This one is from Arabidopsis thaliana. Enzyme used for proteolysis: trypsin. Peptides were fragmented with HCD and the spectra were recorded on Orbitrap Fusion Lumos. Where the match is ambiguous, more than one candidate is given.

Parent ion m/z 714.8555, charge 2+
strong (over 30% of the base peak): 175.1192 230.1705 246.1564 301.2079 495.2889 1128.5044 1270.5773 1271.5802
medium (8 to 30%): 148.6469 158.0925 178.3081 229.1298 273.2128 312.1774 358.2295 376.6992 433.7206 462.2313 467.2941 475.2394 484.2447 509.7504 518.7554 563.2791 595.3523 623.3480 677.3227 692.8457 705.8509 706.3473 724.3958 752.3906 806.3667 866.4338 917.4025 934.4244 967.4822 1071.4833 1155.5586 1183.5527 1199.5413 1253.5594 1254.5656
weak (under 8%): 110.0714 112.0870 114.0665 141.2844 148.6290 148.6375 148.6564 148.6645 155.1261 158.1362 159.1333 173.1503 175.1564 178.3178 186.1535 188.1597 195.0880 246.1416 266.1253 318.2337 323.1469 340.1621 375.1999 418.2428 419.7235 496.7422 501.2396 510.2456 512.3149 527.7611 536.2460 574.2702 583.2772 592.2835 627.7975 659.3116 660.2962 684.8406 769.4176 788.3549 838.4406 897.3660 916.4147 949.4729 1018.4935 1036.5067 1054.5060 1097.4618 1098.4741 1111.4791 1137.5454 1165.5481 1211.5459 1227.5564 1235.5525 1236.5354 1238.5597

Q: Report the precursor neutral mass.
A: 1427.696 Da, where the mass equals 2 times (m/z − 1.00728).

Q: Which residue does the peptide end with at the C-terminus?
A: R = arginine.

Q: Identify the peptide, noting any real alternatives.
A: [TMT6plex]-AGHQENTSEAR - 99%

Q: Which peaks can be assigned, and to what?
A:
ion	m/z
imm(H)	110.0714
imm(R-NH3)	112.0870
y1-NH3	158.0925
y1	175.1192
internal-GH	195.0880
y2-NH3	229.1298
tag ion	230.1705
y2	246.1564
internal-HQ	266.1253
a1	273.2128
b1	301.2079
internal-GHQ	323.1469
b2	358.2295
y3	375.1999
b5²⁺	376.6992
b6²⁺	433.7206
y4	462.2313
a3	467.2941
b7-H2O²⁺	475.2394
b7²⁺	484.2447
b3	495.2889
b8-H2O²⁺	518.7554
b8²⁺	527.7611
y9²⁺	536.2460
y5	563.2791
b9-H2O²⁺	583.2772
b9²⁺	592.2835
a4	595.3523
b4	623.3480
b10²⁺	627.7975
y6-H2O	659.3116
y6-NH3	660.2962
y6	677.3227
p-H2O²⁺	705.8509
p-NH3²⁺	706.3473
a5	724.3958
b5	752.3906
y7-H2O	788.3549
y7	806.3667
a6	838.4406
b6	866.4338
y8-H2O	916.4147
y8-NH3	917.4025
y8	934.4244
b7-H2O	949.4729
b7	967.4822
b8-H2O	1036.5067
b8	1054.5060
y9	1071.4833
y10-NH3	1111.4791
y10	1128.5044
a9	1155.5586
b9-H2O	1165.5481
b9	1183.5527

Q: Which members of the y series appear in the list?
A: y1, y2, y3, y4, y5, y6, y7, y8, y9 and y10.

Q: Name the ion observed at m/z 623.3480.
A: m/z 623.3480 represents b4, namely the first 4 residues (AGHQ), charge 1+.